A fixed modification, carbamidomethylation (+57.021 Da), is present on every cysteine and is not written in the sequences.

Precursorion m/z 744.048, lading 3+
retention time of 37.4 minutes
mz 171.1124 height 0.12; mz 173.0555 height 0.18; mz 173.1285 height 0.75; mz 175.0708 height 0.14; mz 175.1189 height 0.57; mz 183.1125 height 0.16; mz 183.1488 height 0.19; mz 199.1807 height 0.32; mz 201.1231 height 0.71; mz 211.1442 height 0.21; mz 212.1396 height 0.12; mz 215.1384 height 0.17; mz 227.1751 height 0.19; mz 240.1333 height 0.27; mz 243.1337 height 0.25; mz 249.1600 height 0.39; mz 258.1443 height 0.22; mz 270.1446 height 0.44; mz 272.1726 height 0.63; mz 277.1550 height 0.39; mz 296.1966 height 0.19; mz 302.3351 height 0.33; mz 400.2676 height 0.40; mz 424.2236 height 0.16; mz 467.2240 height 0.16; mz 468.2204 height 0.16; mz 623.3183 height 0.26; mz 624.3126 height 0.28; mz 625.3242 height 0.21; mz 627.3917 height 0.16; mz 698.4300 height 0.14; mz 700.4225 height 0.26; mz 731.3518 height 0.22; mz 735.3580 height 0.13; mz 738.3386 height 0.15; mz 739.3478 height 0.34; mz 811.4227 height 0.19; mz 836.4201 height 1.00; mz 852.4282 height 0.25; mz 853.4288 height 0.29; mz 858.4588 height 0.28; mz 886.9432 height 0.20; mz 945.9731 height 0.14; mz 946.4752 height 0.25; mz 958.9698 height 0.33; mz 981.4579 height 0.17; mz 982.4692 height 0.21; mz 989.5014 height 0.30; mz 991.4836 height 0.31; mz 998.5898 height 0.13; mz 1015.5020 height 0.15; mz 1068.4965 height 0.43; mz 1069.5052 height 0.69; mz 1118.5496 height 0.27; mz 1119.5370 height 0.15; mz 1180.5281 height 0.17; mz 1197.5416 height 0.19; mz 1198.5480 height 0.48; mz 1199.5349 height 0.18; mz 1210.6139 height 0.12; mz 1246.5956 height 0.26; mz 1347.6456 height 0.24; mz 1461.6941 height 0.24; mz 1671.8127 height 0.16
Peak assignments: 836.4201 y14 2+; 173.1285 a2; 201.1231 b2; 272.1726 y2; 175.1189 y1; 400.2676 y3; 958.9698 y17 2+; 989.5014 y8; 858.4588 y7; 1118.5496 y9; 240.1333 int SLG-H2O; 1246.5956 y10; 1347.6456 y11; 1461.6941 y12; 731.3518 y12 2+; 258.1443 int SLG; 211.1442 int PL; 886.9432 y15 2+; 296.1966 b3-H2O; 183.1488 int PL-CO; 183.1125 b2-H2O; 627.3917 y5; 1671.8127 y14; 1015.5020 y18 2+; 698.4300 y6; 171.1124 int LG
Putative peptide: ISLGSTPLNTQEMCAQVKPR
ID confidence: 0.99
Mods: only the fixed ones
Formula: C93H160N28O31S2
Monoisotopic mass: 2229.1246 Da
Matched intensity: 47%
Neutral mass: 2229.122 Da

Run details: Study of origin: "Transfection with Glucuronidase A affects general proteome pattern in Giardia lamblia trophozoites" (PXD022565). Species sampled: Giardia duodenalis assemblage B. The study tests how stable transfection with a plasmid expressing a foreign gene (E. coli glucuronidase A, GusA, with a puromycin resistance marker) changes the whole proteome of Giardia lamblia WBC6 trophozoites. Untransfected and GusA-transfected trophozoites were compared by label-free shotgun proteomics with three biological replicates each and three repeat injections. Protease: trypsin. Spectra were recorded on Q Exactive HF using HCD fragmentation.